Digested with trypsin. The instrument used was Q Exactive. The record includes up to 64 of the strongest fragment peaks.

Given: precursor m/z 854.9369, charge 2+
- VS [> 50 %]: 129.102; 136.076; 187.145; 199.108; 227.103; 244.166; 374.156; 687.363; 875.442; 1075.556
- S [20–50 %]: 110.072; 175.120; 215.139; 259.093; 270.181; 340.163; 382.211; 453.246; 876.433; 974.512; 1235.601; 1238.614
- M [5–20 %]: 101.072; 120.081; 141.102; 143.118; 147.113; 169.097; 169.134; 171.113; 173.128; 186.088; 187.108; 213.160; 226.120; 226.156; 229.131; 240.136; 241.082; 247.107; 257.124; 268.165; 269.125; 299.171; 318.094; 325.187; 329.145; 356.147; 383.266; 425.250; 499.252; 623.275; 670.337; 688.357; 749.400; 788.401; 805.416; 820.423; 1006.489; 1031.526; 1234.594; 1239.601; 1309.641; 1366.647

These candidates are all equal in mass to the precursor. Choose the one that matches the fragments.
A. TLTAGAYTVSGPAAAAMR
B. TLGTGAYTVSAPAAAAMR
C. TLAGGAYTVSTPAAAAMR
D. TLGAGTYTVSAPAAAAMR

(C)

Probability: 99%
Matched peaks:
ion	m/z
immonium Y	136.076
y1+	175.120
internal AGG	186.088
a2+	187.145
b2+	215.139
internal PAA	240.136
internal AGGA	257.124
b3-H2O+	268.165
internal LAGG	299.171
b4-H2O+	325.187
b5-H2O+	382.211
b6-H2O+	453.246
y7-NH3+	670.337
y7+	687.363
y8+	788.401
y9+	875.442
y10+	974.512
y11+	1075.556
y12+	1238.614
y13+	1309.641